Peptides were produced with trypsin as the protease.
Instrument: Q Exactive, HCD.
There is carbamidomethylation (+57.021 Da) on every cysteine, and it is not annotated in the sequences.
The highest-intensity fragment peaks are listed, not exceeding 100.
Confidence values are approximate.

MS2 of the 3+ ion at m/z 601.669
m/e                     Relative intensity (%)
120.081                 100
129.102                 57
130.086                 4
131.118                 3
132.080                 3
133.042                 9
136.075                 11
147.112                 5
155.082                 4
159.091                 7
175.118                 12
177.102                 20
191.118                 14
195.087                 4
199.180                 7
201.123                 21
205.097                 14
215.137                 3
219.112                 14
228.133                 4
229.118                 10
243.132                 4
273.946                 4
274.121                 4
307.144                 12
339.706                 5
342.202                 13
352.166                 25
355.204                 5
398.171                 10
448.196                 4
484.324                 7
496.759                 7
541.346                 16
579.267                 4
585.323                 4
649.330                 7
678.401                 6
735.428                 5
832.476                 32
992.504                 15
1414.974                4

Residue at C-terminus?
R, that is, arginine.

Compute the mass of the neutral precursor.
1801.985 Da = 3 × (m/z − 1.00728).

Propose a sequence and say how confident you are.
1. DLKIDIICPGHGPVLR (prob. 99%)

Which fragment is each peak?
133.04 (imm(C(cam))), 175.12 (y1), 201.12 (a2), 229.12 (b2), 339.71 (y6^2), 342.20 (internal IDI), 484.32 (y4), 496.76 (y9^2), 541.35 (y5), 585.32 (b5), 678.40 (y6), 735.43 (y7), 832.48 (y8), 992.50 (y9)

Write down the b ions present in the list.
b2 and b5.